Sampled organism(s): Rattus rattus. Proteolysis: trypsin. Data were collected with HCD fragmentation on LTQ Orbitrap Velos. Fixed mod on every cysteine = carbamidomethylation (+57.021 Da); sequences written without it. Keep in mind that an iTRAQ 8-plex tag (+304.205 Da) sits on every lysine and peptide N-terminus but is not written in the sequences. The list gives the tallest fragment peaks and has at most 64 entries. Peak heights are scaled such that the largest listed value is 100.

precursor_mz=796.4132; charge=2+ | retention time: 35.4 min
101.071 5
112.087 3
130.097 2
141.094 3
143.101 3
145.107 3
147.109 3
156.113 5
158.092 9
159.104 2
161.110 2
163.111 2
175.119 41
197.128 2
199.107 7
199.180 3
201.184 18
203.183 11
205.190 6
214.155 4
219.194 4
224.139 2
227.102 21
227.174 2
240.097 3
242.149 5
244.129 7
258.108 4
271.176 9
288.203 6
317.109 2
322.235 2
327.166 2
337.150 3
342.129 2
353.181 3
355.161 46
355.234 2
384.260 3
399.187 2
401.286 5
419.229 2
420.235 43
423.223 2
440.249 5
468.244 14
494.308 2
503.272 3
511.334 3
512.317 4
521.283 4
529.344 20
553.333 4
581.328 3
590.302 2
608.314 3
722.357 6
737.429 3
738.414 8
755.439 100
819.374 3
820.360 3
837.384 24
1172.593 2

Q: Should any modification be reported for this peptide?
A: No reportable modification.

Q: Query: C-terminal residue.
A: Arginine (R).

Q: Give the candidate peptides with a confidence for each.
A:
* DTSNDPEQLLR, probability 99%

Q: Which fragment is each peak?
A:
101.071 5 Imm-Q
112.087 3 Imm-R-NH3
130.097 2 ?
141.094 3 ?
143.101 3 ?
145.107 3 ?
147.109 3 ?
156.113 5 ?
158.092 9 y1-NH3
159.104 2 ?
161.110 2 ?
163.111 2 ?
175.119 41 y1
197.128 2 ?
199.107 7 internal-PE-CO
199.180 3 internal-LL-CO
201.184 18 ?
203.183 11 ?
205.190 6 ?
214.155 4 internal-QL-CO
219.194 4 ?
224.139 2 ?
227.102 21 internal-PE
227.174 2 internal-LL
240.097 3 internal-EQ-H2O
242.149 5 internal-QL
244.129 7 ?
258.108 4 internal-EQ
271.176 9 y2-NH3
288.203 6 y2
317.109 2 internal-SND
322.235 2 ?
327.166 2 ?
337.150 3 internal-PEQ-H2O
342.129 2 internal-DPE
353.181 3 ?
355.161 46 internal-PEQ
355.234 2 internal-QLL
384.260 3 y3-NH3
399.187 2 ?
401.286 5 y3
419.229 2 ?
420.235 43 b1
423.223 2 ?
440.249 5 ?
468.244 14 internal-PEQL
494.308 2 ?
503.272 3 b2-H2O
511.334 3 y4-H2O
512.317 4 y4-NH3
521.283 4 b2
529.344 20 y4
553.333 4 ?
581.328 3 internal-PEQLL
590.302 2 b3-H2O
608.314 3 b3
722.357 6 b4
737.429 3 y6-H2O
738.414 8 y6-NH3
755.439 100 y6
819.374 3 b5-H2O
820.360 3 b5-NH3
837.384 24 b5
1172.593 2 y10

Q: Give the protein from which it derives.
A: ubiquitinyl hydrolase 1 (Otulin, B0BMY6, Rattus norvegicus), residues 265 to 275.